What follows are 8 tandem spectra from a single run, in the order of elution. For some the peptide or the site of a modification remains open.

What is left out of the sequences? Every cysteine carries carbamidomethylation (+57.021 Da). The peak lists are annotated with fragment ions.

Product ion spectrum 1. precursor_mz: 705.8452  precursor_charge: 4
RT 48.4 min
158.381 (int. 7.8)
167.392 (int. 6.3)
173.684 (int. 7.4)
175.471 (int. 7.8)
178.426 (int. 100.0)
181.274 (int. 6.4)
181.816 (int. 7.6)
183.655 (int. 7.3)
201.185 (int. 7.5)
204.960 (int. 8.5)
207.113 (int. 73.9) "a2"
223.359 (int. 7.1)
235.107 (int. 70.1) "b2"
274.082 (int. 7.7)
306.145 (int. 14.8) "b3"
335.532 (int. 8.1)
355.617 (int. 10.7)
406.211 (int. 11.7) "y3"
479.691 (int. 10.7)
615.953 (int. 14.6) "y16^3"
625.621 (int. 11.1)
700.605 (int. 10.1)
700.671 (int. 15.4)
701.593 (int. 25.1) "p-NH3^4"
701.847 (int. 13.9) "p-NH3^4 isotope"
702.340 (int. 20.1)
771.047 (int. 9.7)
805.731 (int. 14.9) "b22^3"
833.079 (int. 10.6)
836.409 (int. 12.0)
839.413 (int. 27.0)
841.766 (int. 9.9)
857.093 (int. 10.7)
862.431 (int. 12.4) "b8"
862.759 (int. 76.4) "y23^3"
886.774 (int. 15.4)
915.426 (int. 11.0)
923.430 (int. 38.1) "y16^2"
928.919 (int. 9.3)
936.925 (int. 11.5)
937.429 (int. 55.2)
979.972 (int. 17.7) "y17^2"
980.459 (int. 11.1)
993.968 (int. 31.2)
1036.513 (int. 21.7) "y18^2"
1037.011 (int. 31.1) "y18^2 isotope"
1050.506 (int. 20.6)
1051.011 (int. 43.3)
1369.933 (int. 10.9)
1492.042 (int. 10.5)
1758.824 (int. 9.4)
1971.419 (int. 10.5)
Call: YAATS[+27.9949]QVLLPSKDVM[+15.9949]QGTDEHVVCK
Conf.: very low
Other candidates: YAAT[+27.9949]SQVLLPSKDVM[+15.9949]QGTDEHVVCK (very low)

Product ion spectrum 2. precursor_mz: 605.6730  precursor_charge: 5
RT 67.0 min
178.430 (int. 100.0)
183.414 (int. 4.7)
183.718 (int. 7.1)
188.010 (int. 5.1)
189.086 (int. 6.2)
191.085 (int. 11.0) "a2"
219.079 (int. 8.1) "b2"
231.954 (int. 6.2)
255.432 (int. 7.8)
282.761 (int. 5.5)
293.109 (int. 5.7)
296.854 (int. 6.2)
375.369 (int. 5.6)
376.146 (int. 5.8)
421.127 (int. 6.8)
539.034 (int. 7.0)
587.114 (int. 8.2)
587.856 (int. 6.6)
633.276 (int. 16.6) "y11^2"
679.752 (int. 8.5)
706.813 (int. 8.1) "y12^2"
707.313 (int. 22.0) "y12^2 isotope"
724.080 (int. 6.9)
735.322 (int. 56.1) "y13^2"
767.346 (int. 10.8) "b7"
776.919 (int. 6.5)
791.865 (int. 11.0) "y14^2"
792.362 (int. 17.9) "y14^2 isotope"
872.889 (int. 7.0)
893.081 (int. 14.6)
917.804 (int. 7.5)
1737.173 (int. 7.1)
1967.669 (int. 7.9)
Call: MSESGFKLLCQCLGFGSGHFRCDSSR selected as M+1
Conf.: low
Other candidates: none found

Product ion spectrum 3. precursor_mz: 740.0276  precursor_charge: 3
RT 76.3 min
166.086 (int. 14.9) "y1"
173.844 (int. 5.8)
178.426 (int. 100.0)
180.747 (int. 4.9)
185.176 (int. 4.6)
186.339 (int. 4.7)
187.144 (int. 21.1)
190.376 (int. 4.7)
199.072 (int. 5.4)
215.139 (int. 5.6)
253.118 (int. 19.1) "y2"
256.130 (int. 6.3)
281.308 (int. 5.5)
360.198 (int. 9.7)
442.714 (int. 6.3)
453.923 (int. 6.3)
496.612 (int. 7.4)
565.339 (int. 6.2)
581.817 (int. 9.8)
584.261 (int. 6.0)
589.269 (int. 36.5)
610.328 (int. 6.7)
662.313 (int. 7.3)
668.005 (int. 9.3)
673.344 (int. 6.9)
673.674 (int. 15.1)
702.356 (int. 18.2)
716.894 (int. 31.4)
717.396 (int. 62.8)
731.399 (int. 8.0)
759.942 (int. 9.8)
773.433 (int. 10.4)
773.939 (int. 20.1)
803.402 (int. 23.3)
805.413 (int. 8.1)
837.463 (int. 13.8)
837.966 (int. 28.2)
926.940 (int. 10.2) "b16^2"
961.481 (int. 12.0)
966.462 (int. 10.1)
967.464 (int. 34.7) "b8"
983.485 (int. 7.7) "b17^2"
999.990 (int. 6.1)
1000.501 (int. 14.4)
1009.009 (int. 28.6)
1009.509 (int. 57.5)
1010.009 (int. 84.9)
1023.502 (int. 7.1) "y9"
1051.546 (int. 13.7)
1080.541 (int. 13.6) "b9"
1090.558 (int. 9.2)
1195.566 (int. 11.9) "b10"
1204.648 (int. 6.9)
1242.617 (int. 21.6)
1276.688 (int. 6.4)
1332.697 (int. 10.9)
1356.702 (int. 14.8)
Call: VIEHIMEDLDTNADKQLSF
Conf.: high
Other candidates: none found
Mods: none | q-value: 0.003 | Organism: Homo sapiens | Peptide ends: one end was not made by the enzyme

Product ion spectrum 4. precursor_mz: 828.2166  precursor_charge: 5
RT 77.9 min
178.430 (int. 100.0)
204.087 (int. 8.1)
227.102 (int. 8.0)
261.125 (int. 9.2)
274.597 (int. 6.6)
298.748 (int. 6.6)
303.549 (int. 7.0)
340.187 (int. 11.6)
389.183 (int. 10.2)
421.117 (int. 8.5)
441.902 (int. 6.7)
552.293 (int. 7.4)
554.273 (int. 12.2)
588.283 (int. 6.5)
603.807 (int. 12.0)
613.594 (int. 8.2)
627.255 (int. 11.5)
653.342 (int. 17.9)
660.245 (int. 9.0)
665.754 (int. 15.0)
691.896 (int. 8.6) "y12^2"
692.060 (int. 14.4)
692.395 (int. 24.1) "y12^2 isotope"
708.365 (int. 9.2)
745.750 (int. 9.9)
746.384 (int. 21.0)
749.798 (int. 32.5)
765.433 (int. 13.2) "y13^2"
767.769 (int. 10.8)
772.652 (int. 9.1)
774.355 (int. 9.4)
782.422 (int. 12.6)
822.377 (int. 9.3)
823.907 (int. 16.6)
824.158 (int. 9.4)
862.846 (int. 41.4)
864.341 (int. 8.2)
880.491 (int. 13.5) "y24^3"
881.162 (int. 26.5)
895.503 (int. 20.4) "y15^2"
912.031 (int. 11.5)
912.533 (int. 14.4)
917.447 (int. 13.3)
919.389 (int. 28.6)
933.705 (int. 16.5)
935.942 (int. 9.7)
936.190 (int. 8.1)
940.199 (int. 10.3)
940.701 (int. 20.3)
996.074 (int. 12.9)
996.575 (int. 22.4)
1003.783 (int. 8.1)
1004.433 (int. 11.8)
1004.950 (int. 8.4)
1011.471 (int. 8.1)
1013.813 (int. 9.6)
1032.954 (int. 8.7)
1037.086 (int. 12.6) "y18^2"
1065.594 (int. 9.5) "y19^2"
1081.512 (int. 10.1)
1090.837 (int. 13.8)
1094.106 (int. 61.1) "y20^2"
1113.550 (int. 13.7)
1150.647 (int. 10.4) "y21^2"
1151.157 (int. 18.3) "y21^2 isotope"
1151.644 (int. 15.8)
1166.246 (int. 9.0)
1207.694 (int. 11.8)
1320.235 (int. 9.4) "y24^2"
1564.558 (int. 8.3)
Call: SCDTPPPCPRCPAPELLGGPSVFLFPPKPKDTLMISR selected as M+2
Conf.: low
Other candidates: none found

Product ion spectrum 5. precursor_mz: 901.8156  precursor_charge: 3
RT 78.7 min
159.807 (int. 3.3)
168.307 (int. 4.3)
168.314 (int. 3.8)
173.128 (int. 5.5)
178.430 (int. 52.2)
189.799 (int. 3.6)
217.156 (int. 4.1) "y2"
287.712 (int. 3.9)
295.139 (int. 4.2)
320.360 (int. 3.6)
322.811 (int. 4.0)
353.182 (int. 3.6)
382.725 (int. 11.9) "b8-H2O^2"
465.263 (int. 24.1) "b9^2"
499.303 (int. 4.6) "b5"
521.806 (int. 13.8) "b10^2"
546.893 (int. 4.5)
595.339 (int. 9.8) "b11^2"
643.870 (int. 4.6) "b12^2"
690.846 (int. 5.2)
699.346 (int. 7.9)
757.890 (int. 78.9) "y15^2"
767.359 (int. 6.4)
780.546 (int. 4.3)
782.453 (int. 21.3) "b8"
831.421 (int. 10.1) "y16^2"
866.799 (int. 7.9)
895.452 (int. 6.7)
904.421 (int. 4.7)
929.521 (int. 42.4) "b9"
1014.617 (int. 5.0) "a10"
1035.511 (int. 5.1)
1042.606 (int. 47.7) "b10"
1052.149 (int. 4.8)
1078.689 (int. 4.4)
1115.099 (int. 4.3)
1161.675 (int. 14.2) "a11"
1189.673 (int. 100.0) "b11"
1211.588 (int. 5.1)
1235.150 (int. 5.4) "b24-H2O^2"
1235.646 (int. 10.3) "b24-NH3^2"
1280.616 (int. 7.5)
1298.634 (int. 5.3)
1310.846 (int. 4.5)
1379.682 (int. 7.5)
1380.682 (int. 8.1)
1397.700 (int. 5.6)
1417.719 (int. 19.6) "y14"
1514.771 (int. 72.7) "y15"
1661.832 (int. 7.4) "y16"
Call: RTVAAPSVFIFPPSDEQLKSGTASVV
Conf.: high
Other candidates: none found
Mods: none | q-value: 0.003 | Organism: Homo sapiens | Peptide ends: one end was not made by the enzyme

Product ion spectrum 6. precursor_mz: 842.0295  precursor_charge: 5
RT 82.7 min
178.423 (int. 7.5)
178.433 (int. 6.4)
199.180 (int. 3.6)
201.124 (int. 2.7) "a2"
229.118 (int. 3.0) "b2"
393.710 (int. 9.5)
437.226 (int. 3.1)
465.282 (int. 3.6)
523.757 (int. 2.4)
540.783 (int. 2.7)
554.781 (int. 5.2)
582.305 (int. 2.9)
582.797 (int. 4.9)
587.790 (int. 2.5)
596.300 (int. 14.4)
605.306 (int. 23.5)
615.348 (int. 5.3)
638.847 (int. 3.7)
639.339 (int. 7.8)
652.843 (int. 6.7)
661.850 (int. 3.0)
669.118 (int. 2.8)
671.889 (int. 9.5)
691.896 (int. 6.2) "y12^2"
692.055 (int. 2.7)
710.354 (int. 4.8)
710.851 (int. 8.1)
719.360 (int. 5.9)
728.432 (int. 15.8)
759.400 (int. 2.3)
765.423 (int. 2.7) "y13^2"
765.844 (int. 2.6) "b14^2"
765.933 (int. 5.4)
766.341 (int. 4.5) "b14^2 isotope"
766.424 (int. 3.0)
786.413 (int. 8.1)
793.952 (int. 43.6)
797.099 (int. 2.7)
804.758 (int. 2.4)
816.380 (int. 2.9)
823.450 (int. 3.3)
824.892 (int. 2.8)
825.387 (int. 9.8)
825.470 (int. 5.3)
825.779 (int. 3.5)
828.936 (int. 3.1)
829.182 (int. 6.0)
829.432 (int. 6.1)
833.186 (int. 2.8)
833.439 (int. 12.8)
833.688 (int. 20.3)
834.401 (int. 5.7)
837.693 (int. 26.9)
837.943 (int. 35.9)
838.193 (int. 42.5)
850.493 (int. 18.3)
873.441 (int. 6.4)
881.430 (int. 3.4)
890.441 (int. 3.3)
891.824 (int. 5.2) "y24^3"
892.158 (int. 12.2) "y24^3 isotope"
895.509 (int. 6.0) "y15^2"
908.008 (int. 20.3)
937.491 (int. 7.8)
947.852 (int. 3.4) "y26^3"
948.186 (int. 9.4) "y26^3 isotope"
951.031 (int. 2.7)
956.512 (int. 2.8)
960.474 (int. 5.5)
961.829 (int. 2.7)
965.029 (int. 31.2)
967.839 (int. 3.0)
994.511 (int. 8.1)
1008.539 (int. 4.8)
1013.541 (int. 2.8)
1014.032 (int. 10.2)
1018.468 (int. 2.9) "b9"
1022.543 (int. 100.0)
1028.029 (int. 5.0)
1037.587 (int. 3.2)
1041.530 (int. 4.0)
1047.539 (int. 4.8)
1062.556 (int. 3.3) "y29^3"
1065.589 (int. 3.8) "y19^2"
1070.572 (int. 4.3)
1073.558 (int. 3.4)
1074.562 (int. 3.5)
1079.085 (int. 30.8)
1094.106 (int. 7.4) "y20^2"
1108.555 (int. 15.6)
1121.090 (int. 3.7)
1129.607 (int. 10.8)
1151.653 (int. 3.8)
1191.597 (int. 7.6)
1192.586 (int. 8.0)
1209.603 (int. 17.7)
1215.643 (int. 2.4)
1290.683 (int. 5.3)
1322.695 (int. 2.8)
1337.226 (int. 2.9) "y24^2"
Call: VESKYGPPCPSCPAPEFLGGPSVFLFPPKPKDTLMISR selected as M+3
Conf.: low
Other candidates: none found

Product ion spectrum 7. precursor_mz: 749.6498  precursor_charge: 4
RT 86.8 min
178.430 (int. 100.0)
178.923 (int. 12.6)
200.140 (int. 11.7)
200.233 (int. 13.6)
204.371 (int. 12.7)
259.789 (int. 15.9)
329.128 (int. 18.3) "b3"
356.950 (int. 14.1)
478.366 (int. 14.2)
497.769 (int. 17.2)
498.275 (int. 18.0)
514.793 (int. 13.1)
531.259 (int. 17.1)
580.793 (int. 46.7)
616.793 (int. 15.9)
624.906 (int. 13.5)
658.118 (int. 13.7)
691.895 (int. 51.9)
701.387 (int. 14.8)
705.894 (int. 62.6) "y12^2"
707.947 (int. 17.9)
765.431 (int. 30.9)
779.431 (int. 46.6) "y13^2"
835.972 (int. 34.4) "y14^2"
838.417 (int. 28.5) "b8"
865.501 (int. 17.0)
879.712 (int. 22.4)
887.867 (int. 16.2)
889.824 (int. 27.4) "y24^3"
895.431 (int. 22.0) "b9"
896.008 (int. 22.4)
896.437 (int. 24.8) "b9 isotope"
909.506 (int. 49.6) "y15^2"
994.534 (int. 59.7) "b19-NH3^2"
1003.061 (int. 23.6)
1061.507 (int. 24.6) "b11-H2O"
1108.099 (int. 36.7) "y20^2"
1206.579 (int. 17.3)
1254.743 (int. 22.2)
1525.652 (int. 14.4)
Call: CPAPELLGGPSVFLFPPKPKDTLMIS[+27.9949]R
Conf.: very low
Other candidates: CPAPELLGGPSVFLFPPKPKDT[+27.9949]LMISR (very low); CPAPELLGGPSVFLFPPK[+27.9949]PKDTLMISR (very low)

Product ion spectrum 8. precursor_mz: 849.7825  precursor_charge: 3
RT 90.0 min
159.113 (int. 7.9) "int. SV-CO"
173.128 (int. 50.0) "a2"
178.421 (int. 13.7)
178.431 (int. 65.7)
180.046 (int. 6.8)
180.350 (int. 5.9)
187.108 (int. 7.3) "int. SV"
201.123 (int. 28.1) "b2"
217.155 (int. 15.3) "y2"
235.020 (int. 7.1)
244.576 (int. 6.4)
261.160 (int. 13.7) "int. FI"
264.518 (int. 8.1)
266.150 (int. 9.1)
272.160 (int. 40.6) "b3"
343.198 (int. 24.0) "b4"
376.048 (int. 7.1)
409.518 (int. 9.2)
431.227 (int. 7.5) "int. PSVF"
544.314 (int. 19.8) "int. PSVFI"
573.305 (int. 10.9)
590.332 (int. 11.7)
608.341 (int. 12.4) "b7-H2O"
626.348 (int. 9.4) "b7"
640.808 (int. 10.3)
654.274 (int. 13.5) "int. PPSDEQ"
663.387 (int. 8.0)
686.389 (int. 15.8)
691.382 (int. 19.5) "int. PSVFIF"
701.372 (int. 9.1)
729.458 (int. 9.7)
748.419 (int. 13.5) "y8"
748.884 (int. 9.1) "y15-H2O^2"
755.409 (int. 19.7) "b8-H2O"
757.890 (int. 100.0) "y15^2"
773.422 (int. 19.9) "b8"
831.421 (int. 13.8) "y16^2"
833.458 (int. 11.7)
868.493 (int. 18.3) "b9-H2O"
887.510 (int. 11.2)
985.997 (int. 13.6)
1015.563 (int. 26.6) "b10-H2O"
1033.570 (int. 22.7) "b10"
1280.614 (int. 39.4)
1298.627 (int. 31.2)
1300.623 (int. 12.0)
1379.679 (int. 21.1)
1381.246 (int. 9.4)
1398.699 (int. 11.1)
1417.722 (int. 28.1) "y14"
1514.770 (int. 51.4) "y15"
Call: TVAAPSVFIFPPSDEQLKSGTASVV
Conf.: high
Other candidates: none found
Mods: none | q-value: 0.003 | Peptide ends: one end was not made by the enzyme

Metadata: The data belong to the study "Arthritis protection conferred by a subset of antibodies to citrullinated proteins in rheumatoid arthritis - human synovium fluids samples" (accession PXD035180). Organism of origin: Homo sapiens. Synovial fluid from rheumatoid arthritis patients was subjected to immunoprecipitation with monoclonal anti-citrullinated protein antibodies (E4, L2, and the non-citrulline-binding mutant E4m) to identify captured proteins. The sample: material: synovial fluid, immunoprecipitated; clinical group: rheumatoid arthritis. Proteolysis was carried out with trypsin. These are HCD spectra acquired on Orbitrap Fusion Lumos.